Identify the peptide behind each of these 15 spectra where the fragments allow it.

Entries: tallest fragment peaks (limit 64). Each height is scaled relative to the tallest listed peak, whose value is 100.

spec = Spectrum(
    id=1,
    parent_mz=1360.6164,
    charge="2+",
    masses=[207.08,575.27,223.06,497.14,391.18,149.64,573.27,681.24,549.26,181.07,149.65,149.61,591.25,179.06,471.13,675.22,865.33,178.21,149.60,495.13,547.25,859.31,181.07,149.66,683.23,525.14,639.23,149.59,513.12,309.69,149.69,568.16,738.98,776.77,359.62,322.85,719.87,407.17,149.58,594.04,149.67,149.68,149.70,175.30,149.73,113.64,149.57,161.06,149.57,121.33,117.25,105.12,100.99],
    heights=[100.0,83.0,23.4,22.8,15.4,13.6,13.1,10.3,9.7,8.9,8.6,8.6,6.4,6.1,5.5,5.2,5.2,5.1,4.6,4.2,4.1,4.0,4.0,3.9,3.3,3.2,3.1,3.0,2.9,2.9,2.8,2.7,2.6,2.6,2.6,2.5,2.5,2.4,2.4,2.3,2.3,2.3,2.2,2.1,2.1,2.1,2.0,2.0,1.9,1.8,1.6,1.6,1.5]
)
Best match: no peptide assigned
Neutral mass: 2719.218 Da

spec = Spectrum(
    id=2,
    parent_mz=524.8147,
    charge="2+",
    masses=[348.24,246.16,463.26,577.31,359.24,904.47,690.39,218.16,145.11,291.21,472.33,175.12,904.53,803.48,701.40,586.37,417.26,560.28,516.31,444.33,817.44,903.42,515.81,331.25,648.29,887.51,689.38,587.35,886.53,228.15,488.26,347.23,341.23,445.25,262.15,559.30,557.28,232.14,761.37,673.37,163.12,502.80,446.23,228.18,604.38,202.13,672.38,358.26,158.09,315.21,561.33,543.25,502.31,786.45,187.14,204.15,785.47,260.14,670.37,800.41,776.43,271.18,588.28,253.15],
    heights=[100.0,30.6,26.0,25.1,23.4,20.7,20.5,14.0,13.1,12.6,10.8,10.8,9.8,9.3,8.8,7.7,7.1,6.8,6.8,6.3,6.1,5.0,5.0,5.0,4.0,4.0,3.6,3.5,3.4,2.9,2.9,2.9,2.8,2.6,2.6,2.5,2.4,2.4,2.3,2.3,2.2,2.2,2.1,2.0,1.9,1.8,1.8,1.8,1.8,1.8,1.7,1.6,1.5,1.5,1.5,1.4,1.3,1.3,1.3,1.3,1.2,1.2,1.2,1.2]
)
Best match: [iTRAQ4plex]-GLSLADGK[iTRAQ4plex], probability 0.50
Neutral mass: 1047.615 Da
Explained peaks: 145.11 tag ion; 202.13 b1; 291.21 y1; 315.21 b2; 348.24 y2; 445.25 y3-H2O; 446.23 y3-NH3; 463.26 y3; 515.81 parent-H2O++; 516.31 parent-NH3++; 586.37 b5; 701.40 b6

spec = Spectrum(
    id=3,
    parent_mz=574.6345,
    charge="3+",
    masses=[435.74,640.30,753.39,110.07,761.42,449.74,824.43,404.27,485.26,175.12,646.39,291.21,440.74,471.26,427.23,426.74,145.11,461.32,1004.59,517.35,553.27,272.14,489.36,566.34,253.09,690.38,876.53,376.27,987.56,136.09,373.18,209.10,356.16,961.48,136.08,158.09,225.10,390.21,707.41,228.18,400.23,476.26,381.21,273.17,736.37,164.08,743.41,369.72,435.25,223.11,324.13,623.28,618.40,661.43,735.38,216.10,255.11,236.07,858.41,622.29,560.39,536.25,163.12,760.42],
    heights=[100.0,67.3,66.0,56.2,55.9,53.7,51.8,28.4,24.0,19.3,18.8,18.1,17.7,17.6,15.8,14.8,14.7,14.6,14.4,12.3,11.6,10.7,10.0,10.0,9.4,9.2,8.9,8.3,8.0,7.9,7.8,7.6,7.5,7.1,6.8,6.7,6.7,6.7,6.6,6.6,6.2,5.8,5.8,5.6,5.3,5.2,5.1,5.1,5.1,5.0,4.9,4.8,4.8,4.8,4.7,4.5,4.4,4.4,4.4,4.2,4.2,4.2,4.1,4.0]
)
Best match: no reliable match
Neutral mass: 1720.882 Da

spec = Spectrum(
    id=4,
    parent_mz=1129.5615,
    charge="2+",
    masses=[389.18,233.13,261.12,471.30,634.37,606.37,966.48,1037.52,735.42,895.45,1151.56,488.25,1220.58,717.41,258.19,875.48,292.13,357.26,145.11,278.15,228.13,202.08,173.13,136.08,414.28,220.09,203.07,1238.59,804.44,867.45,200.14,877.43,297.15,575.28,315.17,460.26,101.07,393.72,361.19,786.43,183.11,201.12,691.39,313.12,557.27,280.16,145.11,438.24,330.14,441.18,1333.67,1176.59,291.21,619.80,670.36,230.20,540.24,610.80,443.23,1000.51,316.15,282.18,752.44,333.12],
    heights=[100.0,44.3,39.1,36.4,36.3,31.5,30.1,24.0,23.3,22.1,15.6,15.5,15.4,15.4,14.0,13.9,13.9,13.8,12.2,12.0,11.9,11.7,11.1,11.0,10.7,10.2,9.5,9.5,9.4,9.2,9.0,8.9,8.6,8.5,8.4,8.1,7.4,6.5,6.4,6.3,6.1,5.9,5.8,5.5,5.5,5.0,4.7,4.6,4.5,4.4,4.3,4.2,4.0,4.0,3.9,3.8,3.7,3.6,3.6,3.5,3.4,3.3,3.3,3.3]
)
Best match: unknown
Neutral mass: 2257.108 Da

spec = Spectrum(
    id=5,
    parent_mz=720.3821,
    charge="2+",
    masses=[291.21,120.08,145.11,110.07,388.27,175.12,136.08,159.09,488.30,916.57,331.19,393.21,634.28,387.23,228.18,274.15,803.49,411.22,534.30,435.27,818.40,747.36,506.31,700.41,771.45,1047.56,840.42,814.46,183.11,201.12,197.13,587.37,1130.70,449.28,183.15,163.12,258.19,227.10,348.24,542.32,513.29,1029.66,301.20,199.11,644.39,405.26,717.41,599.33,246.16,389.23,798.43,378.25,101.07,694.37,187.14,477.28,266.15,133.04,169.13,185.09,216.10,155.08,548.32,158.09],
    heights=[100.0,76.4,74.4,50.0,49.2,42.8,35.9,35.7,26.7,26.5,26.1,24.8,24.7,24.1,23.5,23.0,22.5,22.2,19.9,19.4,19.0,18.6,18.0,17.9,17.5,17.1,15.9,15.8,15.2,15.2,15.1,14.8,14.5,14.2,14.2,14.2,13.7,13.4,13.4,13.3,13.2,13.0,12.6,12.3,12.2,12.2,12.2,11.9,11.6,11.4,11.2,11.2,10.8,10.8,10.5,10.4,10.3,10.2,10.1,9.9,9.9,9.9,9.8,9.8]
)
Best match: unknown
Neutral mass: 1438.750 Da

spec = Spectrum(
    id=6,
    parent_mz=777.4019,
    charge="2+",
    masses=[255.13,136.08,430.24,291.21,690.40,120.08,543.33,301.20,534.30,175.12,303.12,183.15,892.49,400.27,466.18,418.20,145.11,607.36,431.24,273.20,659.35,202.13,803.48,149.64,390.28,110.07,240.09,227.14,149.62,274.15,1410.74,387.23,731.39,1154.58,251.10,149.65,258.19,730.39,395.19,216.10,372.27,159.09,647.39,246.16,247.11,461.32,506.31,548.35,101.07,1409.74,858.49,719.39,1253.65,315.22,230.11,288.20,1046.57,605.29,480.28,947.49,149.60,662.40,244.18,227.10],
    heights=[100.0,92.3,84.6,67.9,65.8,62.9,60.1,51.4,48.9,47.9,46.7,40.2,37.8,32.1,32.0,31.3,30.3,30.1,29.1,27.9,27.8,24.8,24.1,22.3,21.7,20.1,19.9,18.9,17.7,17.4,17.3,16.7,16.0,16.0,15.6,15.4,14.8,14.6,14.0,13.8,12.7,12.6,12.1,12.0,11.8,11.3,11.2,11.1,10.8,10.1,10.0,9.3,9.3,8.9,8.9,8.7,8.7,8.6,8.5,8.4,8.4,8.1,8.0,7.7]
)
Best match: unknown
Neutral mass: 1552.789 Da

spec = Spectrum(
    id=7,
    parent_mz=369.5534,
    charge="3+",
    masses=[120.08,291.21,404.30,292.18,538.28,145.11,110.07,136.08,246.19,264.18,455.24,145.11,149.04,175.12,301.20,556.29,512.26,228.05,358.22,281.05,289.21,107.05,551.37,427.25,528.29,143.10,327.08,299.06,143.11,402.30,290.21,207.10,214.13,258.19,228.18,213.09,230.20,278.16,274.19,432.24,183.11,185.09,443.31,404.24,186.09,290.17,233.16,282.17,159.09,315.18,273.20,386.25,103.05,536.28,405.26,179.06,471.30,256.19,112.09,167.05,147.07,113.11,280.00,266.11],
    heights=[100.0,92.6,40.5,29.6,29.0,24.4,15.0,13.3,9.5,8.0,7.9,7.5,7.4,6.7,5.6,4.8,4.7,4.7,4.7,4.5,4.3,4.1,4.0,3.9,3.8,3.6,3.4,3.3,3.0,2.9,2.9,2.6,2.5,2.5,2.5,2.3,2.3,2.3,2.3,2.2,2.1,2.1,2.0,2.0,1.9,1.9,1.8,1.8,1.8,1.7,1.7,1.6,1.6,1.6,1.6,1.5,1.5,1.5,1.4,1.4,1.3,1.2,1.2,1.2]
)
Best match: [iTRAQ4plex]-VALDC[Carbamidomethyl]IK[iTRAQ4plex], probability 0.25
Neutral mass: 1105.638 Da
Explained peaks: 145.11 tag ion; 273.20 y1-H2O; 274.19 y1-NH3; 291.21 y1; 404.30 y2; 432.24 y6++

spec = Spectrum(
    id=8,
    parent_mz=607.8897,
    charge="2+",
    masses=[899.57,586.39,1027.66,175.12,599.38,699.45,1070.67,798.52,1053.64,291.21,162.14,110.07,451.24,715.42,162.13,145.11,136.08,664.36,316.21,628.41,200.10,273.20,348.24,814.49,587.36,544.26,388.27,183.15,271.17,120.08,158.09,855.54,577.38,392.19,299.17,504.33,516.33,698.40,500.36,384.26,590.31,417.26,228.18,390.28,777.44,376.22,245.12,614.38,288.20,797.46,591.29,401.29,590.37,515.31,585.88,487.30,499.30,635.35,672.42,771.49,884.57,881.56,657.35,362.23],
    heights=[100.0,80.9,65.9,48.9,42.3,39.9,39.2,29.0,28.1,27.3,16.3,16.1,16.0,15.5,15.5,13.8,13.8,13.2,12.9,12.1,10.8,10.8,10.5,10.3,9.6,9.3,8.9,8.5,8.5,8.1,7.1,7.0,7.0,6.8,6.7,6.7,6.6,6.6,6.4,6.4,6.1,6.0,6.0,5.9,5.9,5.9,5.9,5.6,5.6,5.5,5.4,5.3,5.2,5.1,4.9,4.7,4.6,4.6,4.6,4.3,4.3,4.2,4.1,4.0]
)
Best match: [iTRAQ4plex]-LAERISLIR, probability 0.70; [iTRAQ4plex]-TIGLWVILR, probability 0.05
Neutral mass: 1213.765 Da
Explained peaks under the best match: 145.11 tag ion; 158.09 y1-NH3; 175.12 y1; 271.17 y2-NH3; 288.20 y2; 384.26 y3-NH3; 401.29 y3; 599.38 parent-NH3++; 614.38 b4; 797.46 b6-NH3; 814.49 b6

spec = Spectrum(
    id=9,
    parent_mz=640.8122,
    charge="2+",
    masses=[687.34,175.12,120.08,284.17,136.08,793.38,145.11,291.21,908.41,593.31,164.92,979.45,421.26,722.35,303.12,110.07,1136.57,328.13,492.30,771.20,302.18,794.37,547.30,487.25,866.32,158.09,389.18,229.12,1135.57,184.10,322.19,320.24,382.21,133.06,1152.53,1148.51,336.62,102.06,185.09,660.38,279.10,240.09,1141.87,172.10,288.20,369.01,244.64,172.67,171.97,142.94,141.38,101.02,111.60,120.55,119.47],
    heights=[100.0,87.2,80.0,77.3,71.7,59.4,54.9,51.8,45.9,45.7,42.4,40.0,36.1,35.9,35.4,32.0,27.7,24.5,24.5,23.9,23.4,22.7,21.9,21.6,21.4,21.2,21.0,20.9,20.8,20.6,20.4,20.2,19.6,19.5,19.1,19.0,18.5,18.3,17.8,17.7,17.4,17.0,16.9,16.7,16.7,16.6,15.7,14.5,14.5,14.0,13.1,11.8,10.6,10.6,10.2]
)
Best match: unidentified
Neutral mass: 1279.610 Da

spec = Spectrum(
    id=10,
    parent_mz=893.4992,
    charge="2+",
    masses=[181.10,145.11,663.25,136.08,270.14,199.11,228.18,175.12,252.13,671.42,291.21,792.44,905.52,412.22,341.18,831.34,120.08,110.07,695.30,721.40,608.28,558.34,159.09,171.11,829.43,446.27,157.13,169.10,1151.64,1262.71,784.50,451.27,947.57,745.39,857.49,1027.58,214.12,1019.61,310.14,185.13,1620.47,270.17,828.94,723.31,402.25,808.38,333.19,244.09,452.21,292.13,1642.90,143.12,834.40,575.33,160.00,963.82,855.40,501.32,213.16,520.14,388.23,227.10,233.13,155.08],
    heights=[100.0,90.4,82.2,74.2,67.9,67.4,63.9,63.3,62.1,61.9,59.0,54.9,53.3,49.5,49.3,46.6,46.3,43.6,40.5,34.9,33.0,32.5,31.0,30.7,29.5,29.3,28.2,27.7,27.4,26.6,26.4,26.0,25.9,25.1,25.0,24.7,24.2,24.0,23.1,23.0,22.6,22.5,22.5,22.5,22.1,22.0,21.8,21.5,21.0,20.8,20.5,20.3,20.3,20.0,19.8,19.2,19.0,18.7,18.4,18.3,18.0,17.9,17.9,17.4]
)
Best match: not identified
Neutral mass: 1784.984 Da

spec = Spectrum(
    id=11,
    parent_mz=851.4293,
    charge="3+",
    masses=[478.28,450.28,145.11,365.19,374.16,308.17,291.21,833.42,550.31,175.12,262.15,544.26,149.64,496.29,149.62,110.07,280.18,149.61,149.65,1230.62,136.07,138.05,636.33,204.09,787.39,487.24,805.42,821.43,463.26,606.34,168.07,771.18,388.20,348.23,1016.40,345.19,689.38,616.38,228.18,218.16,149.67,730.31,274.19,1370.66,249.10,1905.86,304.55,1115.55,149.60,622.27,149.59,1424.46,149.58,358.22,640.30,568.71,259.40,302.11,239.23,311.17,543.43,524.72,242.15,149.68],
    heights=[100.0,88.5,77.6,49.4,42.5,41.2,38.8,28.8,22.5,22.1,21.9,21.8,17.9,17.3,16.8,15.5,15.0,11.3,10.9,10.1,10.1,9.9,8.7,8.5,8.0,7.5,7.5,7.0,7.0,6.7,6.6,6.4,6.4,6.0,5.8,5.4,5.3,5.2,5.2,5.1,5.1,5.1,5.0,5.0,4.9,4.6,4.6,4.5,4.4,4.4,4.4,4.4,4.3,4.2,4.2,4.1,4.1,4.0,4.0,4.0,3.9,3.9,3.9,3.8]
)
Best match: not identified
Neutral mass: 2551.266 Da

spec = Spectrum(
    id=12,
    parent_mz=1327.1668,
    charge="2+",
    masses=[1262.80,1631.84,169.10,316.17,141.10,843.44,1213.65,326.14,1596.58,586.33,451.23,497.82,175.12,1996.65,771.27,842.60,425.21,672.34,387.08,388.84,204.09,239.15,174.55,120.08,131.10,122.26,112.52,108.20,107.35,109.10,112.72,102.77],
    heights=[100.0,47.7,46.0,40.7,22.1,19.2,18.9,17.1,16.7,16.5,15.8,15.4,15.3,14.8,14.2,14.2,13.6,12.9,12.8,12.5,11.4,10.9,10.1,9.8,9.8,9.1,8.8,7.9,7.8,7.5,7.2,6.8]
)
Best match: no confident match
Neutral mass: 2652.319 Da

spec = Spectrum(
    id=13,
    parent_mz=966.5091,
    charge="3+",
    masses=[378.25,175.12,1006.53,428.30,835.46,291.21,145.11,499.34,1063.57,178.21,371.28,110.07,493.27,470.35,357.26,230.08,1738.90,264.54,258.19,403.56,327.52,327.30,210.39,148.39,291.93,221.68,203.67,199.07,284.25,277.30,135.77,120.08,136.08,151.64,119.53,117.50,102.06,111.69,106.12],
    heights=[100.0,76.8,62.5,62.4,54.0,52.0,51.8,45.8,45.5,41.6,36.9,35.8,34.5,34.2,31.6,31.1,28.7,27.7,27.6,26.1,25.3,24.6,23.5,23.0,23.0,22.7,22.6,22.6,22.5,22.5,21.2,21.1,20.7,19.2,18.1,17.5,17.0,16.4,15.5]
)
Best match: not identified
Neutral mass: 2896.505 Da

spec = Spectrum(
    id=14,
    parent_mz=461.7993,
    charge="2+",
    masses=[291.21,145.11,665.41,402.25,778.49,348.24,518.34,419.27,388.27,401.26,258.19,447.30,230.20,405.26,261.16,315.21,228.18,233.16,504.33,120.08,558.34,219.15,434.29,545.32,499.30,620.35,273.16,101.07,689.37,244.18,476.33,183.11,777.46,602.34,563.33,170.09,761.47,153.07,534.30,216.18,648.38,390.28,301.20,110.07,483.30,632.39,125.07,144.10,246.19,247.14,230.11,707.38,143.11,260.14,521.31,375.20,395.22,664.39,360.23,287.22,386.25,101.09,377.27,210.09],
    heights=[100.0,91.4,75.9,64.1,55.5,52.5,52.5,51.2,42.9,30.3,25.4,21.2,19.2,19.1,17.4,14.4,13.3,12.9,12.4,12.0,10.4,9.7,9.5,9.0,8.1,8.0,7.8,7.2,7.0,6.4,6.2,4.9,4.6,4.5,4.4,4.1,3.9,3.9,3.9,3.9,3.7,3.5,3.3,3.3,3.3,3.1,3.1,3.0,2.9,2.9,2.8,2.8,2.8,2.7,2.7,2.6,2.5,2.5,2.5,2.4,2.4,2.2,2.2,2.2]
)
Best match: unidentified
Neutral mass: 921.584 Da

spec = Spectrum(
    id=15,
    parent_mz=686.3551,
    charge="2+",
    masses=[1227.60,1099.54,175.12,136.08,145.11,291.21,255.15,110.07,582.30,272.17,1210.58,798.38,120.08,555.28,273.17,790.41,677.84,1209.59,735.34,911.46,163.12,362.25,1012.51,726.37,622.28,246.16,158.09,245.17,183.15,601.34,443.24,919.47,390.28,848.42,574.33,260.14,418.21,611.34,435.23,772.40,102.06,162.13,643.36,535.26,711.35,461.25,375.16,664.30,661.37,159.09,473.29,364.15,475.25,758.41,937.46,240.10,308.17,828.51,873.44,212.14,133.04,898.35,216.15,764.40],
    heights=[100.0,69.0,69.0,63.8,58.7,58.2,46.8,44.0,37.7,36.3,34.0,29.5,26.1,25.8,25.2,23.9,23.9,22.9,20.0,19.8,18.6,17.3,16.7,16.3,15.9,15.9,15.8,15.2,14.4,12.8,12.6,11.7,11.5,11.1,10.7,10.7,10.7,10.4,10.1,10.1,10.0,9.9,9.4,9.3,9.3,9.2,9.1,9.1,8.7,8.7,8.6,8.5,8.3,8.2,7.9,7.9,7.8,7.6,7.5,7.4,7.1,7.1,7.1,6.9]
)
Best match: unidentified
Neutral mass: 1370.696 Da

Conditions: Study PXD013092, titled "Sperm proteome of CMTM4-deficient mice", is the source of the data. The sample comes from Mus musculus. Sample conditions: material: sperm; itraq mix: Cmtm4 knockout and wild type. Proteins were cut into peptides with trypsin. Spectrometer: Q Exactive.